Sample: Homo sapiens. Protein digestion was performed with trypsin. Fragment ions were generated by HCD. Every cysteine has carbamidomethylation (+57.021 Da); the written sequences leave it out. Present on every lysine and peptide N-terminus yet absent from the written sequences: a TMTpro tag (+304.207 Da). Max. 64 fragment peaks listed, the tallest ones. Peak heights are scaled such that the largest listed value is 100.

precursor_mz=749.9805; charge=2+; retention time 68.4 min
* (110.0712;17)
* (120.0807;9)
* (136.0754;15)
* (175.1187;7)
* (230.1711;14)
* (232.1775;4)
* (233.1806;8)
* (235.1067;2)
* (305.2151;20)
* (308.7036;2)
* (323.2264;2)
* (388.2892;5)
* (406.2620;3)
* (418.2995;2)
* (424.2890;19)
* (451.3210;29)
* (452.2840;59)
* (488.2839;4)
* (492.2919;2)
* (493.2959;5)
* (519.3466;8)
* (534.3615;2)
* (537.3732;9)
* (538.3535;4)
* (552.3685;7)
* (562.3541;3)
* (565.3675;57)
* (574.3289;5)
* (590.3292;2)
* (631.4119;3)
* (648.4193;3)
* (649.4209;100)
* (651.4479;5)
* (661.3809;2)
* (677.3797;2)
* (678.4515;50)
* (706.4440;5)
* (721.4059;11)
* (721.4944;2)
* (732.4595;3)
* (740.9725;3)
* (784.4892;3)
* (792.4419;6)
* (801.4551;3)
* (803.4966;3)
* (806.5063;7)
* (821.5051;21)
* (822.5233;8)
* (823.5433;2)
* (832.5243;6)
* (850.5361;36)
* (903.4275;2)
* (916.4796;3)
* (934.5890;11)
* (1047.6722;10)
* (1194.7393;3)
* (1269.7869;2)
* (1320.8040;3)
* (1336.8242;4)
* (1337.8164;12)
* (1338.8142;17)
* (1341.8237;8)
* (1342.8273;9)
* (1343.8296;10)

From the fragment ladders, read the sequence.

The neutral mass is 1497.946 Da for the 2+ precursor at m/z 749.9805.

y series read C-terminus first; origin at water plus a proton (19.018):
y1 451.3210: +432.3032 = K(+304.21)
y2 552.3685: +101.0475 = T
y3 649.4209: +97.0524 = P
y5 821.5051: +172.0842 = a gap (could be A + T, in either order)
y6 934.5890: +113.0839 = L/I
y7 1047.6722: +113.0832 = L/I
Difference between MH+ and the last y ion: 451.28 = F with the terminal +304.21

b series, N-terminal end first, starting from the mass of a proton (1.007):
b1 452.2840: +451.2767 = F with the terminal +304.21
b2 565.3675: +113.0835 = L/I
b3 678.4515: +113.0840 = L/I
b5 850.5361: +172.0846 = a gap (could be A + T, in either order)
The last b ion falls 630.41 short of MH+ minus water, which corresponds to a stretch that the mass alone does not identify

So far the sequence reads FLL[gap 172.0846]PTK, with masses in place of the unread parts. Mass does not tell L from I, so L stands for either.

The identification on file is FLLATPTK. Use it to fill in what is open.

172.0846 = AT (calculated 172.085)
The whole peptide comes to 1497.942 Da, against 1497.946 measured.

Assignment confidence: very high, 99%
Fragment ions: 451.3210 is y(1), 552.3685 is y(2), 649.4209 is y(3), 821.5051 is y(5), 934.5890 is y(6), 1047.6722 is y(7), 452.2840 is b(1), 565.3675 is b(2), 678.4515 is b(3), 850.5361 is b(5), 534.3615 is y(2)-H2O, 631.4119 is y(3)-H2O, 732.4595 is y(4)-H2O, 803.4966 is y(5)-H2O, 832.5243 is b(5)-H2O, 424.2890 is a(1), 537.3732 is a(2), 740.9725 is precursor-H2O²⁺, 120.0807 is Imm-F, 305.2151 is whole tag